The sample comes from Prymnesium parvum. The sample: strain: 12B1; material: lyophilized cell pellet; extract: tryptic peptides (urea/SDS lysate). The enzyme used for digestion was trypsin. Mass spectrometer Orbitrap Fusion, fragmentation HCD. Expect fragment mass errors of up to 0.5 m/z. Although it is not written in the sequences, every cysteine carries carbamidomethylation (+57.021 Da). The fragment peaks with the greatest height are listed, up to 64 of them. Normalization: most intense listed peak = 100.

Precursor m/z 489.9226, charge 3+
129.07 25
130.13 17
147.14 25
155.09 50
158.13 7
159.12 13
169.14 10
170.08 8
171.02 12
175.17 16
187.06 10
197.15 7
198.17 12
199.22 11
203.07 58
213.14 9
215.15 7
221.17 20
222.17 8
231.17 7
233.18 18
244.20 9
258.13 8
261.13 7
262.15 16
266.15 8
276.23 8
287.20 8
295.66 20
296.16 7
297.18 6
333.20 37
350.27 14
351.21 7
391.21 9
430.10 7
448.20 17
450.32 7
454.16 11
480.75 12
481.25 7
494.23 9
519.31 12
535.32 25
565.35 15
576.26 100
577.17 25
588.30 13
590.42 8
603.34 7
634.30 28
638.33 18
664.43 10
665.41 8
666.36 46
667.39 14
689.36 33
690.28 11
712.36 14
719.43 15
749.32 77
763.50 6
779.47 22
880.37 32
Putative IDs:
  LVHQGMILGADGEK [99%]
Modifications: none; Chemical formula: C63H106N18O20S; Theoretical neutral mass: 1466.7551 Da; Mass error: -6.2 ppm; Matched intensity: 38%; Bonds covered: 11 of 13; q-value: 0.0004; Protein match: leucine--tRNA ligase (AB1Y20_018897, A0AB34JT32); Residues: 690-703; Neutral mass: 1466.746 Da; Residues the ladder does not order: L1-V2, Q4-G5
Assignments: 147.14 [y1]; 213.14 [b2]; 258.13 [y2-H2O]; 276.23 [y2]; 333.20 [y3]; 350.27 [b3]; 448.20 [y4]; 450.32 [a4]; 519.31 [y5]; 535.32 [b5]; 576.26 [y6]; 577.17 [y6 isotope]; 638.33 [a6]; 666.36 [b6]; 667.39 [b6 isotope]; 689.36 [y7]; 690.28 [y7 isotope]; 779.47 [b7]